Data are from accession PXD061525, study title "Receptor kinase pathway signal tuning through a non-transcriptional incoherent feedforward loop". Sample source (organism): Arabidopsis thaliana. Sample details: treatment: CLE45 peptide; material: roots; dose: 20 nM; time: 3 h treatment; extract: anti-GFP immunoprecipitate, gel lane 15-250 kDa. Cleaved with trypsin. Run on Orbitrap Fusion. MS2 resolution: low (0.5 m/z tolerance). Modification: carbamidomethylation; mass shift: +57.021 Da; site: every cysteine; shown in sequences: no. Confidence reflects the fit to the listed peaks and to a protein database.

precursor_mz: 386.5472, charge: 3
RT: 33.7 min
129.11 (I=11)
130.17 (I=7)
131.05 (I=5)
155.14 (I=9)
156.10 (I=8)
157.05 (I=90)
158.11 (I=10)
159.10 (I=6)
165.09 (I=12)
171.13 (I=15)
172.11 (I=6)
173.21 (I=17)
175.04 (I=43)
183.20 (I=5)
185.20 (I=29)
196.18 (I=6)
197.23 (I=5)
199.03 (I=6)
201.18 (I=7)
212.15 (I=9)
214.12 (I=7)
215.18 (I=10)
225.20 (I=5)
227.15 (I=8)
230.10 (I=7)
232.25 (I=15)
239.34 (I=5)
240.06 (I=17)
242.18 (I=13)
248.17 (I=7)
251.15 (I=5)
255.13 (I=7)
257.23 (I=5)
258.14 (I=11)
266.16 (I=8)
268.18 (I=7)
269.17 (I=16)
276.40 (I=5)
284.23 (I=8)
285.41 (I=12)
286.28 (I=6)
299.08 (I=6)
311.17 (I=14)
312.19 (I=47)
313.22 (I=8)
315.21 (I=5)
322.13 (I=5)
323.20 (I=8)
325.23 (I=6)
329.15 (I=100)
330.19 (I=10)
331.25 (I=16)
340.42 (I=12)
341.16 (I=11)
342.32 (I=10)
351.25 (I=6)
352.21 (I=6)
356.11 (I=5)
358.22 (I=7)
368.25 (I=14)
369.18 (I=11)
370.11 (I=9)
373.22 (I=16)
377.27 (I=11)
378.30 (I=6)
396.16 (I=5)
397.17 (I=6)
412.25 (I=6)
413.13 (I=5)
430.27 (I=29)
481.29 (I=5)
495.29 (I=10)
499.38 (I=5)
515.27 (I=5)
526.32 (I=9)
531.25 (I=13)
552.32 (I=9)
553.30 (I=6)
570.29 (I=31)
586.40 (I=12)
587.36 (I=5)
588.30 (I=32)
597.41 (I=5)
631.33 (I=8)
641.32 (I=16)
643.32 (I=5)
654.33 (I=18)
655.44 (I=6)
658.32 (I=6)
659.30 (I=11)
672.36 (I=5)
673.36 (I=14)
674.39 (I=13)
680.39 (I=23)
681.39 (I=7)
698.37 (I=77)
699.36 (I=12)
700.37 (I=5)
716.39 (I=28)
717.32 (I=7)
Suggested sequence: ALGSIGAGTTPGR (prob. 99%)
Mods: none | Monoisotopic mass: 1156.6200 Da | Mass error: -0.2 ppm | Backbone bonds with an ion: 9 of 12 | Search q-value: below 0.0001 | Neutral mass: 1156.620 Da | Order not fixed by the main ion series: A1-L2, S4-I5, T10-P11
Peak labels:
y1-H2O or a2	157.05
y3++ or b4++	165.09
y1	175.04
b2	185.20
y2	232.25
b3	242.18
b4-H2O or y3-H2O	311.17
y3-NH3	312.19
y3 or b4	329.15
y4-H2O	412.25
y4	430.27
y5	531.25
b7-H2O	552.32
b7	570.29
y6	588.30
y7	659.30
y8	716.39
y8 isotope	717.32